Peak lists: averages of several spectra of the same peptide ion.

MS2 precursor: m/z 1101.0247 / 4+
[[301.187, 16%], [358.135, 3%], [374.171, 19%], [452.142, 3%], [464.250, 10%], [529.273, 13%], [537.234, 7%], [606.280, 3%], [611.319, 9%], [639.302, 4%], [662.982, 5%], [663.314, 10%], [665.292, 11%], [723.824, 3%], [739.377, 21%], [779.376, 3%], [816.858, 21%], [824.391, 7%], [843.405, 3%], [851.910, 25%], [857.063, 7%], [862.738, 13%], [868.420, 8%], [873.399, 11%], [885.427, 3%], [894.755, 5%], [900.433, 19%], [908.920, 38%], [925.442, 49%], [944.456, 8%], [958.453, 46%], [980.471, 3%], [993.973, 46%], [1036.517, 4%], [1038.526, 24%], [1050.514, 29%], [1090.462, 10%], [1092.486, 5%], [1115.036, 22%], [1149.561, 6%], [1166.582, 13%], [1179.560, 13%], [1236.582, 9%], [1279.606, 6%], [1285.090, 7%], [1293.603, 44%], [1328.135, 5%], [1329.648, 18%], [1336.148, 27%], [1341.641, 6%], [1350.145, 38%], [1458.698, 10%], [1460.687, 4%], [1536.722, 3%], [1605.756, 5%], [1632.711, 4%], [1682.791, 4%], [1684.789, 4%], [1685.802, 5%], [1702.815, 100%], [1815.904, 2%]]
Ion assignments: 301.187 y3; 464.250 y4; 611.319 y5; 739.377 y7; 868.420 y8; 925.442 y9; 1038.526 y10; 1166.582 y11; 1329.648 y12; 1458.698 y13; 1605.756 y14; 1702.815 y15; 851.910 y15^2; 1815.904 y16; 529.273 b5; 1090.462 b9; 723.824 b12^2; 1632.711 b14; 816.858 b14^2; 873.399 b15^2; 908.920 b16^2; 606.280 b16^3; 958.453 b17^2; 639.302 b17^3; 993.973 b18^2; 662.982 b18^3; 1050.514 b19^2; 1115.036 b20^2; 1179.560 b21^2; 1236.582 b22^2; 1293.603 b23^2; 862.738 b23^3; 1350.145 b24^2; 900.433 b24^3; 1536.722 b27^2; 1149.561 y11-NH3; 1684.789 y15-H2O; 1285.090 b23-NH3^2; 358.135 internal-ENN; 374.171 internal-PFE; 537.234 internal-PFEY; 665.292 internal-PFEYQ; 663.314 b18^3 iso1; 1685.802 y15-H2O iso1
Ranked matches:
  RIGSDEMWDRAEADLAVALEENNIPFEYQLGEGAFYGPK (confidence 99%)
Modifications: none | Elemental formula: C196H290N50O64S | Residues the ladder does not order: R1-D5, E6-D9, R10-E12, A13-D14, G33-A34, G37-K39

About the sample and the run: The sample material stems from Escherichia coli. Which fragmentation method? HCD.